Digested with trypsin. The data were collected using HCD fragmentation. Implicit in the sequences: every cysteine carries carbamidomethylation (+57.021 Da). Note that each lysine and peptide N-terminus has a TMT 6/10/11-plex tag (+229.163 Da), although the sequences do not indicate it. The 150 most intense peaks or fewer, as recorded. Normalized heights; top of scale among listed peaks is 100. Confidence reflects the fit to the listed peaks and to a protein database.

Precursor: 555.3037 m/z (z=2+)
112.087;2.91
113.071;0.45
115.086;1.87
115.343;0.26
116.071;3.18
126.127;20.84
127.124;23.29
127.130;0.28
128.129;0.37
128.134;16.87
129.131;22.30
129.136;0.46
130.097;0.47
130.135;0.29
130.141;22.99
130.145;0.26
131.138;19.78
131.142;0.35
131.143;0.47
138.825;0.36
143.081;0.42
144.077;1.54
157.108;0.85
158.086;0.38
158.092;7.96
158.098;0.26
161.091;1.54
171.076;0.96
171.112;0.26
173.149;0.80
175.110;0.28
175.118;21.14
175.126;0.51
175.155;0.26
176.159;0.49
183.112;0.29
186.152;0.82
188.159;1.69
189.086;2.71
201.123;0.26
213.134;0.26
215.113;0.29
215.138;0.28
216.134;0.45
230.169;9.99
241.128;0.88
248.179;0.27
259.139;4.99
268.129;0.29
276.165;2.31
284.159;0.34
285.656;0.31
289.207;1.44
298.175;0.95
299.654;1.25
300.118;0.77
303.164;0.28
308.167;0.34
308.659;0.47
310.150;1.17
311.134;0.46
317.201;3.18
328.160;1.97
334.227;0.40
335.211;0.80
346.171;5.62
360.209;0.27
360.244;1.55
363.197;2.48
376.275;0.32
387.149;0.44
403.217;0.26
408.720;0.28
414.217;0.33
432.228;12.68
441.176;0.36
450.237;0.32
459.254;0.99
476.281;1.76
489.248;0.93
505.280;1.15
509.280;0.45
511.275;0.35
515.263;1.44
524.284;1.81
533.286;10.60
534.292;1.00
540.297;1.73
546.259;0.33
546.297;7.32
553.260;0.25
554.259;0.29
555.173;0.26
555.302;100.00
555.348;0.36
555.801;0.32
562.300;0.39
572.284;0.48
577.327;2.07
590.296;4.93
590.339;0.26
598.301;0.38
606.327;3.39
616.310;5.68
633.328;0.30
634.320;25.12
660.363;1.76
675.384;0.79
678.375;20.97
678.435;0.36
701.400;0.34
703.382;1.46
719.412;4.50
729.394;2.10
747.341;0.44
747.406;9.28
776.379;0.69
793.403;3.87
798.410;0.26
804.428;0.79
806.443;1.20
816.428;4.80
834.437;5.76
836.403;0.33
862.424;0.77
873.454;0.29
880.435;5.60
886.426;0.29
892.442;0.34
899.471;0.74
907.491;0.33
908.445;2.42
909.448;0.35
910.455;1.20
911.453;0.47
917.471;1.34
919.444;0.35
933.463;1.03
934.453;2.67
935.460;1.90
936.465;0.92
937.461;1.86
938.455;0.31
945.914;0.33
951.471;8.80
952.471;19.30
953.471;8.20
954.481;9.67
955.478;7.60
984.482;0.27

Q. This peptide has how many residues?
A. Number of residues: 8.

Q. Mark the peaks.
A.
175.12  y1
276.17  y2
363.20  y3
476.28  y4
577.33  y5
678.38  y6
793.40  y7
317.20  b1
432.23  b2
634.32  b4
747.41  b5
834.44  b6
157.11  y1-H2O
158.09  y1-NH3
259.14  y2-NH3
346.17  y3-NH3
459.25  y4-NH3
660.36  y6-H2O
776.38  y7-NH3
414.22  b2-H2O
515.26  b3-H2O
616.31  b4-H2O
729.39  b5-H2O
816.43  b6-H2O
917.47  b7-H2O
289.21  a1
505.28  a3
606.33  a4
719.41  a5
806.44  a6
546.30  parent-H2O^2
555.30  parent^2
161.09  internal ST-CO
171.08  internal ST-H2O
183.11  internal IS-H2O
189.09  internal ST
201.12  internal IS
215.14  internal TI
403.22  internal TTIS
112.09  immonium R-NH3
230.17  cleaved tag
126.13  tag reporter
127.12  tag reporter
127.13  tag reporter
128.13  tag reporter
128.13  tag reporter
129.13  tag reporter
129.14  tag reporter
130.14  tag reporter
130.14  tag reporter
130.15  tag reporter
131.14  tag reporter
131.14  tag reporter
131.14  tag reporter
555.80  parent^2+i

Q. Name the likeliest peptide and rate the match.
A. SDTTISTR [near certain]